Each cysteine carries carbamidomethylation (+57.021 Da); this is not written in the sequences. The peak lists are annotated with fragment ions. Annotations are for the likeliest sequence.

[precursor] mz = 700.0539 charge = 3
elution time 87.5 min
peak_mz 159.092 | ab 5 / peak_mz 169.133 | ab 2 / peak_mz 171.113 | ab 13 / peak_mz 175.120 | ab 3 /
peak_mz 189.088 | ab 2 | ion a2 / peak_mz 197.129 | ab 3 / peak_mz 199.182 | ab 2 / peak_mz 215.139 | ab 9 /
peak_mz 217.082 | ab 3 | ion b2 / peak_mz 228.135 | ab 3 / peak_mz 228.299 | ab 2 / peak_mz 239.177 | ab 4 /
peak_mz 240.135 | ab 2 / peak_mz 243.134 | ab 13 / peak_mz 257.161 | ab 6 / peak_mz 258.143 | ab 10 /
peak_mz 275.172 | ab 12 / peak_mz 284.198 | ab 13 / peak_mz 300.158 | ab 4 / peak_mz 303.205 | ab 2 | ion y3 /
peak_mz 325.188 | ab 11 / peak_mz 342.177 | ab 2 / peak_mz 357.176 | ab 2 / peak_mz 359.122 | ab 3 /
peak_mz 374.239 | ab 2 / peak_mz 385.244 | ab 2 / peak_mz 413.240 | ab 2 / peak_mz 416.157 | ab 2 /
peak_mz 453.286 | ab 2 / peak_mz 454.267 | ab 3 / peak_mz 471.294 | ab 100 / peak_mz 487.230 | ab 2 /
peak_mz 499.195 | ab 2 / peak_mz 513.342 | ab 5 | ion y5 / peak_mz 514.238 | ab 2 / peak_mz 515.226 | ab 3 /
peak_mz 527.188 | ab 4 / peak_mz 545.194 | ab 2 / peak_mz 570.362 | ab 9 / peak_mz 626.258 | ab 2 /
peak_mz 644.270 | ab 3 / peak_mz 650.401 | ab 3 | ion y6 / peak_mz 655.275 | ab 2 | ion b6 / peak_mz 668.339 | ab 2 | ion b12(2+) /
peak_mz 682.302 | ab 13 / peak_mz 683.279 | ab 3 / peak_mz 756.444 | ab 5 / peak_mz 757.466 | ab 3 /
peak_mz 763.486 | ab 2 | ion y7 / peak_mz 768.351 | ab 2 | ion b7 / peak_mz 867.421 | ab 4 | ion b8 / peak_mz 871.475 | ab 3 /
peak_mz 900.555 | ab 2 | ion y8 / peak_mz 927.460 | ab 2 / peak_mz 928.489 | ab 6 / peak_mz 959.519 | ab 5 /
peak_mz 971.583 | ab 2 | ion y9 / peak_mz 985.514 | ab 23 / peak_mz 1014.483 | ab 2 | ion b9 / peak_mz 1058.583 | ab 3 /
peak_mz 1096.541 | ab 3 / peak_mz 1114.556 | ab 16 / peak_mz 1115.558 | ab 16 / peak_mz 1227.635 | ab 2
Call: SEATHELVFIAHLHPLGVK
How sure: 0.90
Modifications: none; Molecular formula: C97H152N26O26; Precursor error: +1.3 ppm; Measured neutral mass: 2097.140 Da; Stretches of unproven order: S1-E2, A3-E6, P15-L16, G17-K19
Likely co-fragmented peptide: GLIEGGDWVPVQK (2+), giving b2 171.113 | y2 275.172 | b3 284.198 | y3 374.239 | b4 413.240 | y4 471.294 | y5 570.362 | y6 756.444 | y7 871.475 | b9 927.460 | y8 928.489 | y9 985.514 | y10 1114.556 | y11 1227.635

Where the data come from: organism=Bombyx mori. Sample details: material: whole animal; time: pupa, day 3 post-pupation; stage: pupa. For digestion, trypsin was used. Spectra were recorded on Orbitrap Exploris 480 using HCD fragmentation.